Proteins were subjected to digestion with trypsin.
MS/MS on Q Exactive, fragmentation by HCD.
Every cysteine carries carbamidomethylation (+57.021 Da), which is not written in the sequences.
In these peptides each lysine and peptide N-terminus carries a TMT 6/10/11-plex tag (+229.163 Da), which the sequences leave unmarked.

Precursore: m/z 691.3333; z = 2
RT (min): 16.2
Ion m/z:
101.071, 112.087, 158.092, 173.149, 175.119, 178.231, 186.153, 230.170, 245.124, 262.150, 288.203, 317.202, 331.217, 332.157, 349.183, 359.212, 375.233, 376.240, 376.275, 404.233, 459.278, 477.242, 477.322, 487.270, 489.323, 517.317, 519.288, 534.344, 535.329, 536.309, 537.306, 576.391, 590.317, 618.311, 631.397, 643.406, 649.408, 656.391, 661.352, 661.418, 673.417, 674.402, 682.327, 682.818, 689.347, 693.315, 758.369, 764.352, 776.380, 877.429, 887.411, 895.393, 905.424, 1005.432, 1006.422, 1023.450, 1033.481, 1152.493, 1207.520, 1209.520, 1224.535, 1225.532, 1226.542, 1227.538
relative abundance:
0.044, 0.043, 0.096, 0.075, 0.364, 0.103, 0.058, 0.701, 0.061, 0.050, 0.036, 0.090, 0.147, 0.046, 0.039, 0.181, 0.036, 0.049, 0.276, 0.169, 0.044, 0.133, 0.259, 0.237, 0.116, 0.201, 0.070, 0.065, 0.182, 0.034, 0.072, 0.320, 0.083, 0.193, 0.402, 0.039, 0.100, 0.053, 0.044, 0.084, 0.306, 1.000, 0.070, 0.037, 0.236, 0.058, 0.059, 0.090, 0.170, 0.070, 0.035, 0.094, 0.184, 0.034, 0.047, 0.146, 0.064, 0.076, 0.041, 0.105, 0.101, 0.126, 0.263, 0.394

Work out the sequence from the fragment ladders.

The precursor is at m/z 691.3333, its charge is 2+, and its neutral mass is 1380.652 Da.

y ions read from the C-terminal end; the starting point is water plus a proton (19.018):
y1 175.119: +156.101 = R
y2 262.150: +87.031 = S
y3 349.183: +87.033 = S
y4 477.242: +128.059 = Q
y6 693.315: +216.073 = possibly D + T, or E + S
y7 764.352: +71.037 = A
y8 895.393: +131.041 = M
y9 1023.450: +128.057 = Q
Going from the last y ion to the whole peptide (MH+): 358.21 = E with the terminal +229.16

Here is the b series, read from the N-terminus and starting from a proton (1.007):
b1 359.212: +358.205 = E with the terminal +229.16
b2 487.270: +128.058 = Q
b3 618.311: +131.041 = M
b4 689.347: +71.036 = A
b5 776.380: +87.033 = S
b6 905.424: +129.044 = E
b7 1033.481: +128.057 = Q
Delta mass, final b ion to full peptide (MH+ minus water): 330.17 = an unassigned stretch

Peptide match EQMASEQSSR; calc. mass 1380.651 Da.

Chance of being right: 99%
Fragment assignments: 101.07 (imm. Q); 112.09 (imm. R-NH3); 158.09 (y_1-NH3); 175.12 (y_1); 230.17 (whole tag); 245.12 (y_2-NH3); 262.15 (y_2); 331.22 (a_1); 332.16 (y_3-NH3); 349.18 (y_3); 359.21 (b_1); 459.28 (a_2); 477.24 (y_4); 487.27 (b_2); 590.32 (a_3); 618.31 (b_3); 661.35 (a_4); 682.33 (parent-H2O++); 682.82 (parent-NH3++); 689.35 (b_4); 693.32 (y_6); 758.37 (b_5-H2O); 764.35 (y_7); 776.38 (b_5); 877.43 (a_6); 887.41 (b_6-H2O); 895.39 (y_8); 905.42 (b_6); 1005.43 (y_9-H2O); 1006.42 (y_9-NH3); 1023.45 (y_9); 1033.48 (b_7)